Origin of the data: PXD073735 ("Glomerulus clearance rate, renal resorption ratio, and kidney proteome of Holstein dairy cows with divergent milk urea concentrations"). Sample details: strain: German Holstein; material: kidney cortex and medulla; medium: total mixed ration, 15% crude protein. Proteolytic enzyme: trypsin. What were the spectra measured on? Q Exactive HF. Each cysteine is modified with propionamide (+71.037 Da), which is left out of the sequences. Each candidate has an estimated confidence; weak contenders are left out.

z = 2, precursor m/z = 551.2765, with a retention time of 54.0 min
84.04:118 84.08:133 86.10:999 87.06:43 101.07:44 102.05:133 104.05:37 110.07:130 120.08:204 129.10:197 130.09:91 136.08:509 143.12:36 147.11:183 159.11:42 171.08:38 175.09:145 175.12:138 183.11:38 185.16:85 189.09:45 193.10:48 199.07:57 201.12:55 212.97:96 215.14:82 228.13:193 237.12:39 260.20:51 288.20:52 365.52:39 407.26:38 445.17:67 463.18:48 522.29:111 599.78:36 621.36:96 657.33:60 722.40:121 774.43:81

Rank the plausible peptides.
ESYTVDFIK, probability 99%

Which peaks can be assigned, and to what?
86.10  imm(L/I)
136.08  imm(Y)
120.08  imm(F)
129.10  y1-H2O
147.11  y1
84.08  imm(K-NH3)
102.05  a1
722.40  y6
84.04  imm(E-H2O)
522.29  y4
621.36  y5
130.09  y1-NH3
199.07  b2-H2O
201.12  int TV
260.20  y2
463.18  b4-H2O
189.09  a2
183.11  int TV-H2O
407.26  y3

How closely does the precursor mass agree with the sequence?
Computed m/z 551.2768, giving -0.5 ppm error.

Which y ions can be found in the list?
y1, y2, y3, y4, y5 and y6.

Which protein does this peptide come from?
Small ribosomal subunit protein uS9m (MRPS9, Q58DQ5), residues 67 to 75.